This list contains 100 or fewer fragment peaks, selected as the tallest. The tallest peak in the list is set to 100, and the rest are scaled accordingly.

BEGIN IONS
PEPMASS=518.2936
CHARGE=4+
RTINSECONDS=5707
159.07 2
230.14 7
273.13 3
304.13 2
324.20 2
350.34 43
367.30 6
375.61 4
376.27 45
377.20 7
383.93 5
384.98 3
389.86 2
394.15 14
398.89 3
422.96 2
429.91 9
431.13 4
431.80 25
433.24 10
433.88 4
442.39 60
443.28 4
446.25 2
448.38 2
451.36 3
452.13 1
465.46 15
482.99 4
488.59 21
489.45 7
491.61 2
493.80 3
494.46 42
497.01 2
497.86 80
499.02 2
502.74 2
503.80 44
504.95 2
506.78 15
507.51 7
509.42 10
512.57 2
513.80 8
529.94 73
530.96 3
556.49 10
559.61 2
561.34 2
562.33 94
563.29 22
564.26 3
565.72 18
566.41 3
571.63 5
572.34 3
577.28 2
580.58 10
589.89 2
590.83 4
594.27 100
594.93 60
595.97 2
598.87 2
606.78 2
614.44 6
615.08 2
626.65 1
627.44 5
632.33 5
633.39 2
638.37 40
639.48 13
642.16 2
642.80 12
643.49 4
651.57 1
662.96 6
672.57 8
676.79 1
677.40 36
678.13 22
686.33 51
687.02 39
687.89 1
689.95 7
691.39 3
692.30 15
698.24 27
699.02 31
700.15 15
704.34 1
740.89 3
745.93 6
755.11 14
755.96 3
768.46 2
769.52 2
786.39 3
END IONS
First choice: [TMT6plex]-AK[TMT6plex]EAAEEPSHWK[TMT6plex]
Certainty: 99%
Mods: a TMT 6/10/11-plex tag on the N-terminus, a TMT 6/10/11-plex tag on K2 and a TMT 6/10/11-plex tag on K12
Formula: C85[13C]12H151N20[15N]3O26
Precursor mass error: -3.0 ppm
Matched intensity: 48%
Backbone bonds with an ion: 8 of 11
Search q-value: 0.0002
Measured neutral mass: 2069.145 Da
Order taken from the database: A1-A4
Peak identities:
ion	m/z
b7^2	594.27
y2	562.33
b6^2	529.94
y5^2	442.39
b9^2	686.33
y1	376.27
b10^3	503.80
y3^2	350.34
y2 13C	563.29
b11^3	565.72
b5^2	465.46
y6^2	506.78
b10^2	755.11
b3^2 or y4^2	394.15
b8^2 or y9^2	642.80
b4^2	429.91
parent-H2O^4	513.80
y1 13C	377.20
y4	786.39

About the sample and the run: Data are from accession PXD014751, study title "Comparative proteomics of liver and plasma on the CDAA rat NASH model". Taxonomy: Rattus norvegicus. Recorded for this sample: strain: Han Wistar (RjHan:WI); time: 12 weeks on diet; diet: CDAA and CSAA animals mixed in one TMT plex. Peptides were produced with trypsin as the protease. Precursors were fragmented using CID; instrument: Orbitrap Fusion Lumos. Fragments were measured at unit resolution, so match them within 0.5 m/z.